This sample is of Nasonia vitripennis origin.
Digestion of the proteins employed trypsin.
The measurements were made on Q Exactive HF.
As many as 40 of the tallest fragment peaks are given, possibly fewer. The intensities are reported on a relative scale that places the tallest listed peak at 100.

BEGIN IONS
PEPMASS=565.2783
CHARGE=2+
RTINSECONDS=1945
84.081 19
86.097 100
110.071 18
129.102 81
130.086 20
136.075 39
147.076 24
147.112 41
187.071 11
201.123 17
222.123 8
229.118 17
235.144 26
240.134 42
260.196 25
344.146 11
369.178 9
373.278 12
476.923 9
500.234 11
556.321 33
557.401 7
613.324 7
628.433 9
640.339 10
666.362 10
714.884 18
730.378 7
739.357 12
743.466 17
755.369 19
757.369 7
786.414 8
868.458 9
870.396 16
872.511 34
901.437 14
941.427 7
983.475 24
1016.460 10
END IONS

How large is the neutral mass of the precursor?
Subtract 1.00728 from the m/z and multiply the result by 2: 1128.542 Da.

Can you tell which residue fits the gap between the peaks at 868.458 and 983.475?
Observed difference: 115.017. Matching residue: aspartate (D). Residue mass: 115.027.

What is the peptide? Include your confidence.
1. IDDIRSPADAG (99%)

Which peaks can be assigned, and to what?
- imm. L/I, 86.097
- b(9), 983.475
- y(2), 147.076
- a(2), 201.123
- b(2), 229.118
- y(9), 901.437
- b(3), 344.146
- y(10), 1016.460
- b(8), 868.458
- y(8), 786.414
- b(5), 613.324

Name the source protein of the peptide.
T-complex protein 1 subunit epsilon (100115898, A0A7M7G6V9), residues 531 to 541.